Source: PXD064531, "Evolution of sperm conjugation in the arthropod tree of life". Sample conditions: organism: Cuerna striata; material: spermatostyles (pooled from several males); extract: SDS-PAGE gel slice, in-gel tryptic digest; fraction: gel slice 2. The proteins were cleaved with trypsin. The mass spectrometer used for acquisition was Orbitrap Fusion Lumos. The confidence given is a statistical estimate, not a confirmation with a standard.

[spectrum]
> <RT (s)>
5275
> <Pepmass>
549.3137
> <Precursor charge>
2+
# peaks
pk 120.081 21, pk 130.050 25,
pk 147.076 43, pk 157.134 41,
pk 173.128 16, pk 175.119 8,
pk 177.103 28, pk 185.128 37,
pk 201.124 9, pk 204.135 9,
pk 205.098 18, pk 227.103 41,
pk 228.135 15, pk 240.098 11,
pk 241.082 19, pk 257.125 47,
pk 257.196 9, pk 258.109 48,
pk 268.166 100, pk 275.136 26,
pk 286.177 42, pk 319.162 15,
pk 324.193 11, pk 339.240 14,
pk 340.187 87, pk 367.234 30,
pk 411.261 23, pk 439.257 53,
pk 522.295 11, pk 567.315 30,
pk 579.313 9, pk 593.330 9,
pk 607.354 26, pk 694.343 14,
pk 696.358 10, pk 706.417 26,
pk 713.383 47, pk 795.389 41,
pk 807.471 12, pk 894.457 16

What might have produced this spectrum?
ALTVPELVQQ
Estimated confidence: almost certain

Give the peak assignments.
  130.05 y1-NH3
  147.08 y1
  157.13 a2
  173.13 internal-TV-CO
  185.13 b2
  201.12 internal-TV
  227.10 internal-PE
  228.14 internal-VQ
  257.13 y2-H2O
  258.11 y2-NH3
  268.17 b3-H2O
  275.14 y2
  286.18 b3
  340.19 internal-PEL
  367.23 b4-H2O
  411.26 internal-LTVP
  439.26 internal-VPEL
  567.32 internal-PELVQ
  593.33 b6-H2O
  696.36 y6-NH3
  706.42 b7-H2O
  713.38 y6